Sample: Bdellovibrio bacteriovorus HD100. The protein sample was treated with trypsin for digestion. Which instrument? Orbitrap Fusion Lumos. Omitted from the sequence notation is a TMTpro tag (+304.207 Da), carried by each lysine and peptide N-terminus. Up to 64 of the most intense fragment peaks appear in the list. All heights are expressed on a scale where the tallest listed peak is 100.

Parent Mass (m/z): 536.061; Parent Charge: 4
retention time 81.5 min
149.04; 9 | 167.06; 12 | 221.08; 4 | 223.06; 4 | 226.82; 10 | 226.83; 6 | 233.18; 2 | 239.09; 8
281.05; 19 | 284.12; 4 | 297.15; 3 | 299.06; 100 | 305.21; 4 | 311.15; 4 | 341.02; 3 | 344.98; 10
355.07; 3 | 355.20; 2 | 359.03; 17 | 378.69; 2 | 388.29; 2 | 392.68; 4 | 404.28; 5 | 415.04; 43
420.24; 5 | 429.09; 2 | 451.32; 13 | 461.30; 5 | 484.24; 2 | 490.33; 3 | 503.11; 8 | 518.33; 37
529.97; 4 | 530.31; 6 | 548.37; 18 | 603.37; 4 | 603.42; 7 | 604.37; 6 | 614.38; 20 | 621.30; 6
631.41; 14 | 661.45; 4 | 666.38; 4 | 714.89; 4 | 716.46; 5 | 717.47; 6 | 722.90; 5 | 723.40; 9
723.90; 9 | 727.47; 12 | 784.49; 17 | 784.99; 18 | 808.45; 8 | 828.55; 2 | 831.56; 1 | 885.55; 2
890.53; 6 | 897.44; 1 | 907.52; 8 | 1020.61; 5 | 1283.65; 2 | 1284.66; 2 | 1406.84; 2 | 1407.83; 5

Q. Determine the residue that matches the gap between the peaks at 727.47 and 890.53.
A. The distance between the peaks is 163.06, which fits the residue mass of tyrosine (Y), 163.06.

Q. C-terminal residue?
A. It is lysine (K).

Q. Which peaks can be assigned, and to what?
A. 451.32 y1 +K; 614.38 y2 +Y; 727.47 y3 +I; 890.53 y4 +Y; 404.28 b1 +V; 461.30 b2 +G; 518.33 b3 +G; 631.41 b4 +L; 490.33 a3; 603.42 a4; 305.21 tag ion

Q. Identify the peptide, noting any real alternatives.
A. VGGLPGELSHYIYK
Certainty: 99%

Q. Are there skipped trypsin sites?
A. No site was missed.

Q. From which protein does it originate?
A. L-glutamate gamma-semialdehyde dehydrogenase (putA, Q6MNK1), residues 615 to 628.

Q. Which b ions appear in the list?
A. b1, b2, b3 and b4.

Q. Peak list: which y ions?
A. y1, y2, y3 and y4.